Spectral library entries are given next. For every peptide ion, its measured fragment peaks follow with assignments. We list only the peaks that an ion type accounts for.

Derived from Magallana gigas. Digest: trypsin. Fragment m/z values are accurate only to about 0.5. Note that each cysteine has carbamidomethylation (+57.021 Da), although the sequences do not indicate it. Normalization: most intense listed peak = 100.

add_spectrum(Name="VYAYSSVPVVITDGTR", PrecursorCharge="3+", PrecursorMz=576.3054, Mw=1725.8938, mzs=[333.28, 448.25, 479.35, 533.24, 549.30, 550.19, 640.47, 662.32, 663.24, 732.98, 761.39, 770.41, 957.51], intensities=[18, 32, 100, 49, 59, 14, 44, 58, 14, 23, 22, 35, 14], ion=["y3", "y4", "y9++", "b10++", "y5", "y5 iso1", "b12++", "y6", "y6 iso1", "y14++", "y7", "b7", "y9"])
Certainty: high

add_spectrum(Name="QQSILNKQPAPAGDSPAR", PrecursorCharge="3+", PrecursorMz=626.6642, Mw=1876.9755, mzs=[385.86, 430.29, 469.85, 546.02, 554.85, 570.25, 594.57, 602.53, 667.47, 673.55, 684.58, 711.52, 716.09, 770.37, 771.35, 794.39, 811.55, 938.42, 939.42, 1108.63], intensities=[51, 13, 17, 53, 49, 7, 12, 33, 8, 11, 7, 11, 13, 100, 40, 8, 15, 20, 7, 7], ion=["y8++", "y4", "y10++", "b10-H2O++", "b10++", "b5", "b11-H2O++", "y6", "b13++ or b6-NH3", "y7", "b6", "y14++", "b14-H2O++", "y8", "y8 iso1", "b7-H2O", "y16++", "y10", "y10 iso1", "b10"])
Certainty: high

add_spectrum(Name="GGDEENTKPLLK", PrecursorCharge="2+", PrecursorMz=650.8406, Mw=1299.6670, mzs=[260.25, 359.21, 452.31, 470.37, 471.53, 488.21, 527.44, 536.40, 594.05, 598.42, 599.43, 622.51, 641.70, 685.27, 686.27, 699.49, 700.51, 703.29, 796.51, 813.58, 814.47, 831.38, 925.60, 942.55, 943.63, 1041.35, 1042.43, 1154.55, 1155.57], intensities=[7, 4, 8, 67, 15, 5, 21, 38, 12, 15, 5, 8, 45, 8, 11, 12, 4, 10, 12, 100, 35, 8, 4, 11, 5, 6, 4, 16, 8], ion=["y2", "b4", "y4-H2O", "y4", "y4 iso1", "b5", "y9-H2O++", "y9++", "y10++", "y5", "y5 iso1", "y11++", "parent-H2O++", "b7-H2O", "b7-NH3", "y6", "y6 iso1", "b7", "y7-NH3", "y7", "y7 iso1", "b8", "y8-NH3", "y8", "y8 iso1", "b10", "b10 iso1", "b11", "b11 iso1"])
Certainty: high

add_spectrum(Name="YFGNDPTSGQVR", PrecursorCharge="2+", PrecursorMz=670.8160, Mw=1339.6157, mzs=[283.17, 311.22, 459.13, 515.72, 546.36, 580.28, 589.46, 597.23, 598.25, 662.11, 744.46, 745.46, 859.51, 973.44, 1030.47, 1031.45], intensities=[15, 10, 18, 11, 10, 10, 19, 46, 11, 100, 85, 28, 19, 8, 34, 17], ion=["a2", "b2", "y4", "y10++", "y5", "b5-NH3", "y11++", "b5", "b5 iso1", "parent-H2O++", "y7", "y7 iso1", "y8", "y9", "y10", "y10 iso1"])
Certainty: high